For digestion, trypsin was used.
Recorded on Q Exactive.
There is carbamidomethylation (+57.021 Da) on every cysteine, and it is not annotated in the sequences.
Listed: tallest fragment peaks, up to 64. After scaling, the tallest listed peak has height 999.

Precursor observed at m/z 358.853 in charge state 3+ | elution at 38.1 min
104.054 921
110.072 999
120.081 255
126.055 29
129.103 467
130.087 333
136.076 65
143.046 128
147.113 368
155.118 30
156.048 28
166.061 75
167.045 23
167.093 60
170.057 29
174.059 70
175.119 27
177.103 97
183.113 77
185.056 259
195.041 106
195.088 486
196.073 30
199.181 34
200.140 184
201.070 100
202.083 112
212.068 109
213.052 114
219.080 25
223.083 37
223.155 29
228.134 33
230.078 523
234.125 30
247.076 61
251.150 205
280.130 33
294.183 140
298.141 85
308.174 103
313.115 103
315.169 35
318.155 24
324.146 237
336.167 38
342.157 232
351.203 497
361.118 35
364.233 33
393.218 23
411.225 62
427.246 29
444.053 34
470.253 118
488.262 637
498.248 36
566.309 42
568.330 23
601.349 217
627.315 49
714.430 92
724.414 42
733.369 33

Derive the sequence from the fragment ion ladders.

The 3+ precursor at m/z 358.853 corresponds to a neutral mass of 1073.537 Da.

The y ions, taken from the C-terminus, build up from water plus a proton (19.018):
y1 147.113: +128.095 = K
y2 294.183: +147.070 = F
y3 351.203: +57.020 = G
y4 488.262: +137.059 = H
y5 601.349: +113.087 = L/I
y6 714.430: +113.081 = L/I
From the final y ion to the whole peptide (MH+): 360.11 = residues left unassigned

b-ion series, N-terminus onward, starting at 1.007 (a proton):
b2 247.076: +246.069 = possibly D + M
b3 361.118: +114.042 = N

Partial sequence: [gap 246.069]NLLHGFK. Mass does not tell L from I, so L stands for either.

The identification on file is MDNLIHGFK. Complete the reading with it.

The gap of 246.069 is MD, calculated 246.067.
Total: 1073.533 Da calculated, 1073.537 Da from the precursor.

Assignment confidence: 99%
Peaks accounted for:
110.072  immonium H
104.054  immonium M
488.262  y4
230.078  internal DN
351.203  y3
195.088  internal HG
129.103  y1-H2O
147.113  y1
130.087  y1-NH3
120.081  immonium F
342.157  internal HGF
601.349  y5
251.150  internal IH
200.140  internal NL-CO
294.183  y2
470.253  y4-H2O
202.083  internal DN-CO
308.174  internal IHG
714.430  y6
247.076  b2
167.093  internal HG-CO
361.118  b3
364.233  internal LIH
228.134  internal NL
223.155  internal IH-CO
219.080  a2